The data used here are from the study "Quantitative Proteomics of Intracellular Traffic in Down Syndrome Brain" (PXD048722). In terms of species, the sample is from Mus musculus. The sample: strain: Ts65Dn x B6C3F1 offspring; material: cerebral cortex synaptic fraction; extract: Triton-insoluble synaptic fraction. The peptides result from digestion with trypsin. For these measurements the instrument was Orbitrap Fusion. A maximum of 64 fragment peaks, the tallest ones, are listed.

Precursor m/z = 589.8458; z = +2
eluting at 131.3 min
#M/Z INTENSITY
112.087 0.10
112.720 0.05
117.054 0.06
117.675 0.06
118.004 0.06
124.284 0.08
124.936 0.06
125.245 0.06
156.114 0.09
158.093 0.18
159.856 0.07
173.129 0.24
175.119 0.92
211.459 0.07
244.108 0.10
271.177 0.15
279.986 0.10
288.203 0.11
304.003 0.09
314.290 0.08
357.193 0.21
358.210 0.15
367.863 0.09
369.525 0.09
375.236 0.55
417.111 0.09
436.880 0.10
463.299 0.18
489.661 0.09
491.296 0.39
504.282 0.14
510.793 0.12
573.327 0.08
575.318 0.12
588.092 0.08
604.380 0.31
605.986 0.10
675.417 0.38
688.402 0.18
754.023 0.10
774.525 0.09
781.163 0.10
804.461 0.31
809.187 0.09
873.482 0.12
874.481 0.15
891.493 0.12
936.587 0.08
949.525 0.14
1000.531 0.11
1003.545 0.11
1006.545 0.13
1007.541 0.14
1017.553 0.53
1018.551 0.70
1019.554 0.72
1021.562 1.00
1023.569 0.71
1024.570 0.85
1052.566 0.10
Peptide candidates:
1) [TMTpro]-WLAESIR	99%
Molecular formula: C48[13C]7H88N12[15N]2O14 | Calculated monoisotopic mass: 1177.6780 Da | Precursor error: -0.8 ppm | Intensity explained: 35% | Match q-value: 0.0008 | Source protein: Thiosulfate sulfurtransferase (Tst, P52196) | Position in protein: 15-21 | Taxon: Mus musculus | Observed mass: 1177.677 Da | Residues whose order the peaks leave open: none
Ion assignments: 175.119 (y1); 375.236 (y3); 491.296 (b1); 675.417 (b3); 604.380 (b2); 804.461 (b4); 158.093 (y1-NH3); 463.299 (a1); 688.402 (y6); 358.210 (y3-NH3); 271.177 (y2-NH3); 504.282 (y4); 891.493 (b5); 873.482 (b5-H2O); 575.318 (y5); 288.203 (y2); 112.087 (R-NH3 immonium)